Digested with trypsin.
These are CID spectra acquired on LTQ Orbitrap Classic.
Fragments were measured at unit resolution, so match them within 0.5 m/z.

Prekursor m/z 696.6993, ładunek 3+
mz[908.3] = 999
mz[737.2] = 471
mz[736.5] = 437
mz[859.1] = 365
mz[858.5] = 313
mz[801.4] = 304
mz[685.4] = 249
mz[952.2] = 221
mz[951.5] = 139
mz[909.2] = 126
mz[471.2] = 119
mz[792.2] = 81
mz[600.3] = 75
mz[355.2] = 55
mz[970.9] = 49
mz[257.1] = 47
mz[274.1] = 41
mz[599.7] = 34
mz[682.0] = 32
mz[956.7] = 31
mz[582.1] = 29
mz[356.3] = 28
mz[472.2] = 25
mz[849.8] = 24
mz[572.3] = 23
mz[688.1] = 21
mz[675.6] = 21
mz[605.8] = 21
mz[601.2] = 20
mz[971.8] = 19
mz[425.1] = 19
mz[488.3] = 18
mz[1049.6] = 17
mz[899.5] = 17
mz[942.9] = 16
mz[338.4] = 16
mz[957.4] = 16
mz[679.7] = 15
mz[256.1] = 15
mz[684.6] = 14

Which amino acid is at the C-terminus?
The residue is lysine (K).

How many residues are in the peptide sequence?
Peptide length = 19 residues.

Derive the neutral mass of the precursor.
Neutral mass = 3 × (m/z − 1.00728) = 2087.076 Da.

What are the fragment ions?
y(6) (675.6); y(10) (1049.6); y(11)^2 (582.1); y(13)^2 (688.1); y(14)^2 (736.5); y(15)^2 (801.4); y(16)^2 (858.5); y(17)^2 (908.3); y(18)^2 (951.5); b(2) (274.1); b(3)-H2O (355.2); b(4)-NH3 (471.2); y(15)-H2O^2 or y(15)-NH3^2 (792.2); b(4)-NH3 13C (472.2)

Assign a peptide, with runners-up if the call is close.
WSVDEPIVISTADAESLKK
Probability: 99%

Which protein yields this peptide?
V-type ATP synthase subunit E (K0H07_15640, A0AAW4ZD09), residues 117 to 135; number of other genes with the same peptide: 2.

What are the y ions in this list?
y6, y10, y11, y13, y14, y15, y16, y17 and y18.

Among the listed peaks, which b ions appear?
b2.